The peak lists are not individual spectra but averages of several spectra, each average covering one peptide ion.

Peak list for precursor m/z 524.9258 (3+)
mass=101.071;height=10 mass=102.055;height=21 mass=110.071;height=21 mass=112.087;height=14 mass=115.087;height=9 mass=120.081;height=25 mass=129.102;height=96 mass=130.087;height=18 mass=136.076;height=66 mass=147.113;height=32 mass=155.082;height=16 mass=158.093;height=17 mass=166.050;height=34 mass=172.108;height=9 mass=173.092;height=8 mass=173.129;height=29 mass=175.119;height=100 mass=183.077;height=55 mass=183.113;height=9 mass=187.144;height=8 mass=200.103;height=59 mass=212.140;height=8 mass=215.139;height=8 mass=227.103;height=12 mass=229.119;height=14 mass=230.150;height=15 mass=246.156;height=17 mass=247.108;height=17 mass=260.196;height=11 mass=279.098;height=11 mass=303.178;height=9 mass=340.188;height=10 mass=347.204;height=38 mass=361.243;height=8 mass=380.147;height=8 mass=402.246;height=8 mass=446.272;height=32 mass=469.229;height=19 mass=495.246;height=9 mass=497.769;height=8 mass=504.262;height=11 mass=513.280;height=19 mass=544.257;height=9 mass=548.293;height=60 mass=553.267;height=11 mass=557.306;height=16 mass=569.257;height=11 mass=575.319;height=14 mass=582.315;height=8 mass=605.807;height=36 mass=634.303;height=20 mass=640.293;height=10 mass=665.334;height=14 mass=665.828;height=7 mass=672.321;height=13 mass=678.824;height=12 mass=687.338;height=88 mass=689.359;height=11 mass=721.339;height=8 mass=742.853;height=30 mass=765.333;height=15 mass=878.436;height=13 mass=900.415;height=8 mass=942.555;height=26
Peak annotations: 175.119 y1 +R; 246.156 y2 +A; 347.204 y3 +T; 446.272 y4 +V; 497.769 y9++; 548.293 y10++ +T; 605.807 y11++ +D; 687.338 y12++ +Y; 200.103 b2 +AQ; 158.093 y1-NH3; 878.436 y8-NH3; 678.824 y12-NH3++; 742.853 y13-NH3++; 183.077 b2-NH3; 172.108 a2; 155.082 TA-H2O internal; 173.092 TA internal; 279.098 YD internal; 380.147 YDT internal; 101.071 Imm-Q; 112.087 Imm-R-NH3; 136.076 Imm-Y
Leading candidate: AQYDTVLANEVTAR with a sodium ion in place of a proton (+21.982 Da); the site is not settled (confidence 0.99)

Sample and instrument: The sample analysed here came from Escherichia coli. Fragmentation was carried out by HCD.